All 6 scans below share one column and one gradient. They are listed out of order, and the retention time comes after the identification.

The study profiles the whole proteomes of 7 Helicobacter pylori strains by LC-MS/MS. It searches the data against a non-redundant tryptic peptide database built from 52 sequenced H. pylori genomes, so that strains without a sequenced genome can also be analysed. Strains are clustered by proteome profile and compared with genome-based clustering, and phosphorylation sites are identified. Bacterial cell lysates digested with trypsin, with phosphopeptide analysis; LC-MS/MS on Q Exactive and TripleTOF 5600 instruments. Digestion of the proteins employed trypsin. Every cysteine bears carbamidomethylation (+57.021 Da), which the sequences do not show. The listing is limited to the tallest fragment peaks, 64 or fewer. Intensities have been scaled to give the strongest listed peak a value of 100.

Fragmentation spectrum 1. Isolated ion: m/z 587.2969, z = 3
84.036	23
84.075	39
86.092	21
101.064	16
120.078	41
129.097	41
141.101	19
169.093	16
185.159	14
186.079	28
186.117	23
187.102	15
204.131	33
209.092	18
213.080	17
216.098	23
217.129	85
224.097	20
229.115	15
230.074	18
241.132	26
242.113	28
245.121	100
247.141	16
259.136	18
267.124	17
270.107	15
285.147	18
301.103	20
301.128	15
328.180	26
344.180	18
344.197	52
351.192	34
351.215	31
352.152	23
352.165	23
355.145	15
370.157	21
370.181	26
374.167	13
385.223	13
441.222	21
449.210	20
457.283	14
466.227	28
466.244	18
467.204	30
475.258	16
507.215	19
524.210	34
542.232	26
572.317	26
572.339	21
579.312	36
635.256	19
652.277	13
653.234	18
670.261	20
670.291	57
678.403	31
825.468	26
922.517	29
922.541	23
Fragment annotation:
y2 +GK: 204.131
y3 +F: 351.192
y4 +D: 466.227
y5 +I: 579.312
y6 +V: 678.403
y7 +F: 825.468
y8 +P: 922.517
b3 +AND: 301.103
b6 +PGS: 542.232
b7 +Q: 670.291
y2-17: 187.102
y4-17: 449.210
b6-18: 524.210
b7-18: 652.277
b7-17: 653.234
int PGS: 242.113
int DPG: 270.107
int PFV: 344.197
int PGSQ: 370.181
int PFVI: 457.283
int FVID: 475.258
int PFVID: 572.317
immonium F: 120.078
Peptide candidates:
  ANDPGSQPAPFVIDFGK [0.99]
RT: 48.7 min

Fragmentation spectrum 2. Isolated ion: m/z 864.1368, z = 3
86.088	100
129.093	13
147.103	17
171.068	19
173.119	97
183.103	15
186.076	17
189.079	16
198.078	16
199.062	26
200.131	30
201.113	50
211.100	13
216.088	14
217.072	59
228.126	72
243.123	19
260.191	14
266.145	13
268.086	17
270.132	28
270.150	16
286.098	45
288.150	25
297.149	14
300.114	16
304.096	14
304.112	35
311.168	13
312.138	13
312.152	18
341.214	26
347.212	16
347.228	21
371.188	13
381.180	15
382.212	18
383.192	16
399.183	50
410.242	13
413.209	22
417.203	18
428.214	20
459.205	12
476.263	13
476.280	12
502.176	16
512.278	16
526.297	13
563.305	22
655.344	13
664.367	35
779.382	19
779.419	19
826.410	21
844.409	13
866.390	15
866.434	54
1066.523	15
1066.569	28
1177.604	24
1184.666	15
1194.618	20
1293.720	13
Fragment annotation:
y2 +IK: 260.191
y3 +S: 347.228
y4 +E: 476.280
y5 +S: 563.305
y6 +T: 664.367
y7 +D: 779.382
y8 +S: 866.390
y10 +SI: 1066.523
y11 +Q: 1194.618
b3 +SLS: 288.150
b4 +E: 417.203
b8: 844.409
y7-18^2: 381.180
y11-17: 1177.604
b3-18: 270.150
b4-18: 399.183
b5-18: 512.278
b8-18: 826.410
int SDT: 304.112
int INI: 341.214
int IEAN: 428.214
int SEIE: 459.205
Peptide candidates:
  SLSEIEANINILVQSISDTSESIK [0.99]
RT: 77.7 min

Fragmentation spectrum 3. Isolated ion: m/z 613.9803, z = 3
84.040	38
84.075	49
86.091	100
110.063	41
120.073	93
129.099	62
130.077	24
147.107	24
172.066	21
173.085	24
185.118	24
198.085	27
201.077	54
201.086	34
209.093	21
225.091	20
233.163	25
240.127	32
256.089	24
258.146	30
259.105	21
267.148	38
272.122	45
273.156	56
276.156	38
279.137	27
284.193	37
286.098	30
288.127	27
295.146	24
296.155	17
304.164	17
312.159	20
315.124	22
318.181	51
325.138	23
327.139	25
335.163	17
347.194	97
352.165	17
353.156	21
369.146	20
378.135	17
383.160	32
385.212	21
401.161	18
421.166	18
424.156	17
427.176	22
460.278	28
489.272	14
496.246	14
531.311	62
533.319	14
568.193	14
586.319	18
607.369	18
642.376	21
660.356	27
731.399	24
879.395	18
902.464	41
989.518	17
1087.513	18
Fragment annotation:
y2 +EK: 276.156
y3 +A: 347.194
y4 +I: 460.278
y5 +A: 531.311
y6 +E: 660.356
y7 +A: 731.399
y9 +GN: 902.464
y10 +S: 989.518
b3 +IGI: 284.193
y1-18: 129.099
y2-18: 258.146
y11-17: 1087.513
int SGN: 259.105
int AEA: 272.122
int GIF: 318.181
int FFG: 352.165
int AEAI: 385.212
int FGTD: 421.166
Peptide candidates:
  IGIFFGTDSGNAEAIAEK [0.99]
RT: 48.9 min

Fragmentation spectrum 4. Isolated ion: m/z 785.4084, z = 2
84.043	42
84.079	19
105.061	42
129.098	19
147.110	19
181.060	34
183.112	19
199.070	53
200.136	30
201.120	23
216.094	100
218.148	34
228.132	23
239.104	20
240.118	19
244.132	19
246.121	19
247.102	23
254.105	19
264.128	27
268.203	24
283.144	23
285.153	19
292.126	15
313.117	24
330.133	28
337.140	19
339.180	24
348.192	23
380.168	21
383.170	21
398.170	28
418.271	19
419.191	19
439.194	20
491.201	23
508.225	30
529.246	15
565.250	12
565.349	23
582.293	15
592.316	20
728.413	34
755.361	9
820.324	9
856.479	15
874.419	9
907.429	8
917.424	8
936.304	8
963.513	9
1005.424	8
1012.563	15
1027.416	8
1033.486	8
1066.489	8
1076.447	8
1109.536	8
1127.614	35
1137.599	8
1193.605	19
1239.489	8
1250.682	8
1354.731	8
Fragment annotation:
y1 +K: 147.110
y2 +A: 218.148
y4 +SL: 418.271
y5 +F: 565.349
y6 +Y: 728.413
y7 +Q: 856.479
y9 +GV: 1012.563
y10 +D: 1127.614
y12 +NI: 1354.731
b2 +SQ: 216.094
b3 +N: 330.133
b9: 1005.424
y2-17: 201.120
y10-18: 1109.536
b2-17: 199.070
b3-17: 313.117
int FSL: 348.192
immonium K-17: 84.079
Peptide candidates:
  SQNIDGVQYFSLAK [0.99]
RT: 43.1 min

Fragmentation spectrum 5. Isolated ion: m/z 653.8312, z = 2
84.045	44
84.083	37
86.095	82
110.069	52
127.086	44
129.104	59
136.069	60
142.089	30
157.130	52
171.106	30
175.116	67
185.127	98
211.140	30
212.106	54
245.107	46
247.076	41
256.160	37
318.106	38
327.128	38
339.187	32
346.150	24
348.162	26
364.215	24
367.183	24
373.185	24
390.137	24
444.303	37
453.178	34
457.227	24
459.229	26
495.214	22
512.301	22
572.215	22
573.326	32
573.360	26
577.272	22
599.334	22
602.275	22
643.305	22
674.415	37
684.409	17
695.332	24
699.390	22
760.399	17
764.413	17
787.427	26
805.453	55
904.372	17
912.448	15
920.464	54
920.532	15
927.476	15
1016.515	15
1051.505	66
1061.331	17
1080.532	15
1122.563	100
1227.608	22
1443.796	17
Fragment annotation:
y1 +R: 175.116
y4 +GLV: 444.303
y5 +E: 573.326
y6 +T: 674.415
y7 +M: 805.453
y8 +D: 920.464
y9 +M: 1051.505
y10 +A: 1122.563
b2 +AI: 185.127
b3 +A: 256.160
y7-18: 787.427
a2: 157.130
immonium E-18: 84.045
immonium L/I: 86.095
Peptide candidates:
  AIAMDMTEGLVR [0.99]
RT: 43.0 min

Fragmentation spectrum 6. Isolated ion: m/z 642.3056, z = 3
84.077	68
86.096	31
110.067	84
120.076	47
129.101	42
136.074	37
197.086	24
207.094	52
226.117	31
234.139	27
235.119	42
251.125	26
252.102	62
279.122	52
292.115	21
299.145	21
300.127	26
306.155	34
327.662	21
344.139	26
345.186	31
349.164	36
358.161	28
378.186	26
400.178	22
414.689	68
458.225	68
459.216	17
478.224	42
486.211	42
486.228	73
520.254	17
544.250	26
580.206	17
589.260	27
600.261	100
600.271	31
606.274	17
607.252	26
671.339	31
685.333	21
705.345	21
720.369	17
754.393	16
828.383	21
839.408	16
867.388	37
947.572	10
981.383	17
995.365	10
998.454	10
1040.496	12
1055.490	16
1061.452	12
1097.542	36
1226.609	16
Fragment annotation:
y2 +SK: 234.139
y4 +DE: 478.224
y5 +E: 607.252
y6 +L: 720.369
y7 +F: 867.388
y8 +M: 998.454
y9 +V: 1097.542
y10 +E: 1226.609
b2 +HN: 252.102
b3 +P: 349.164
b4 +H: 486.228
b5 +N: 600.261
b7 +VE: 828.383
b7^2: 414.689
y1-18: 129.101
y3-18: 345.186
y5-18: 589.260
b5-17^2: 292.115
b9-18: 1040.496
a1: 110.067
a4: 458.225
int PH: 235.119
int MF-28: 251.125
int MF: 279.122
int LED: 358.161
int VMF: 378.186
immonium L/I: 86.096
Peptide candidates:
  HNPHNVEVMFLEDESK [0.99]
RT: 35.5 min